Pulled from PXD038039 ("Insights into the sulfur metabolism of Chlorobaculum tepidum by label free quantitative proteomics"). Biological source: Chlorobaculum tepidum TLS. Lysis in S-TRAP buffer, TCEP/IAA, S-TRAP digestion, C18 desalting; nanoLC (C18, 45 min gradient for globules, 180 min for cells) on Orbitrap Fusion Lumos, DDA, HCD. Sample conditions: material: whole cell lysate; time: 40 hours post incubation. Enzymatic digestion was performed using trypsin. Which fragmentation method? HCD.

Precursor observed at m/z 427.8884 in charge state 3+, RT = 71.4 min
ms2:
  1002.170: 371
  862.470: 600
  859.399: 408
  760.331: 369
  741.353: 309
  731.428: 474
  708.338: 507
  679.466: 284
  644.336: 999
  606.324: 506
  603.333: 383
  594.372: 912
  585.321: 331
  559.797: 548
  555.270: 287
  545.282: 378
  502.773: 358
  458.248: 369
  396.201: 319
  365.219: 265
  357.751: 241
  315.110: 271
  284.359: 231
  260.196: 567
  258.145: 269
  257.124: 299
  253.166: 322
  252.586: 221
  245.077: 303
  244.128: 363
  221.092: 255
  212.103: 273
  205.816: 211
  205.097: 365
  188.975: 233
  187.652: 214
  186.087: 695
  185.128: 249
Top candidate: YGGAAMKDEVLK 99%
Modifications: none
Elemental formula: C56H92N14O18S
Intensity explained: 34%
Cleavages seen: 7 of 11
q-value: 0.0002
Protein match: Acetylglutamate kinase (argB, P59297)
Position in protein: 21-32
Observed mass: 1280.643 Da
Annotated peaks: int GGA (186.09), y7 (862.47), y2 (260.20), y11++ (559.80), y6 (731.43), y5 (603.33), y8-H2O++ (458.25), y9++ (502.77), y5-H2O (585.32), int GGAA (257.12), b2 (221.09)